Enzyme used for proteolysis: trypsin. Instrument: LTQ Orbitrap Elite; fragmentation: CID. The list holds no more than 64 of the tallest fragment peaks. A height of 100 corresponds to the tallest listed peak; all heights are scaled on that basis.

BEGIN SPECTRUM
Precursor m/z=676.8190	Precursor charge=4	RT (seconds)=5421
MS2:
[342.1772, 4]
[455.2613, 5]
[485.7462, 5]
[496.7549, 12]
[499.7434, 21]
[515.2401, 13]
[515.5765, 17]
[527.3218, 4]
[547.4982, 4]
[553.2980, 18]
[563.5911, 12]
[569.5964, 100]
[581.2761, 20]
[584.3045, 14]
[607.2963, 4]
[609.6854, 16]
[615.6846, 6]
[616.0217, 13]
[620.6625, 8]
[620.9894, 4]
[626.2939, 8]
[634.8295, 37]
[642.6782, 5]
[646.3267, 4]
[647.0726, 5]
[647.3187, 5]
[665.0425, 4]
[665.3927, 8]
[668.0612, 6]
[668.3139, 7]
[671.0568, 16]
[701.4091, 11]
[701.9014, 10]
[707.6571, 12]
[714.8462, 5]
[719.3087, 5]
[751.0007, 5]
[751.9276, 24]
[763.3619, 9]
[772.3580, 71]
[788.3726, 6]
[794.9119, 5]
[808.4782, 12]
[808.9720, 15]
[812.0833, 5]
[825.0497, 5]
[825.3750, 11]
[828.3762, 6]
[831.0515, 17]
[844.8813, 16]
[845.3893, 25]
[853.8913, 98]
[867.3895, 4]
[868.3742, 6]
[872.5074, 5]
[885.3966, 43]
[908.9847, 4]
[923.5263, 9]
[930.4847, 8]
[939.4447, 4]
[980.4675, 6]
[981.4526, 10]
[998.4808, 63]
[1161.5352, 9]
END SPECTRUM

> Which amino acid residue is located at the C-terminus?
R, that is, arginine.

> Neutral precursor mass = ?
2703.247 Da, obtained as 4 × (m/z − 1.00728).

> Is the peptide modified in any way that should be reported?
Yes, modified as follows: deamidation on N11 and carbamidomethylation on C12.

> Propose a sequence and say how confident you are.
NVQLEDEGIYN(deam)C(cam)YITNPPDRHR (secure)

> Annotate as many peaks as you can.
496.7549 is y8++ | 553.2980 is y9++ | 634.8295 is y10++ | 714.8462 is y11++ | 772.3580 is y12++ | 515.2401 is y12+++ | 853.8913 is y13++ | 569.5964 is y13+++ | 607.2963 is y14+++ | 626.2939 is y15+++ | 707.6571 is y17+++ | 831.0515 is y20+++ | 342.1772 is b3 | 455.2613 is b4 | 584.3045 is b5 | 828.3762 is b7 | 885.3966 is b8 | 998.4808 is b9 | 1161.5352 is b10 | 844.8813 is y13-H2O++ | 867.3895 is b8-H2O | 868.3742 is b8-NH3 | 980.4675 is b9-H2O | 981.4526 is b9-NH3 | 515.5765 is y12+++ M+1 | 845.3893 is y13-H2O++ M+1

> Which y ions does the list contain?
y8, y9, y10, y11, y12, y13, y14, y15, y17 and y20.

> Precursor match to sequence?
The theoretical m/z is 676.8160, which gives an error of +4.5 ppm.